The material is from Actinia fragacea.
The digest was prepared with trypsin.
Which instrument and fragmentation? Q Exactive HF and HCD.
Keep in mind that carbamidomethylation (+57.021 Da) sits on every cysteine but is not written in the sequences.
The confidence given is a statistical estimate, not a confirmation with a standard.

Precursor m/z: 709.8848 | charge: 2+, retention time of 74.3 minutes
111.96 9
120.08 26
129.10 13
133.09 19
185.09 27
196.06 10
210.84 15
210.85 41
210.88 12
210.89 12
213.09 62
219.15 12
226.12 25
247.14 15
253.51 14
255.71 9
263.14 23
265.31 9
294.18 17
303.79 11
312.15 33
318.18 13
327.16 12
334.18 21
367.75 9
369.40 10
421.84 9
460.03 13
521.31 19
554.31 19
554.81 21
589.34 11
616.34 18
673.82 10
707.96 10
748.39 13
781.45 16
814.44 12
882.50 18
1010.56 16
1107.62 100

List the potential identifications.
DPVPQTFINIFK 99%

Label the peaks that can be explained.
294.18 y2, 521.31 y4, 781.45 y6, 882.50 y7, 1010.56 y8, 1107.62 y9, 554.31 y9(2+), 213.09 b2, 312.15 b3, 129.10 y1-H2O, 185.09 a2, 226.12 internal PQ, 327.16 internal PQT, 120.08 immonium F, 554.81 y9(2+) 13C

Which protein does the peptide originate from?
Maestro heat-like repeat-containing protein family member 1 (LOC116308942, A0A6P8J5D3, Actinia tenebrosa), residues 924 to 935.

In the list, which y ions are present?
y2, y4, y6, y7, y8 and y9.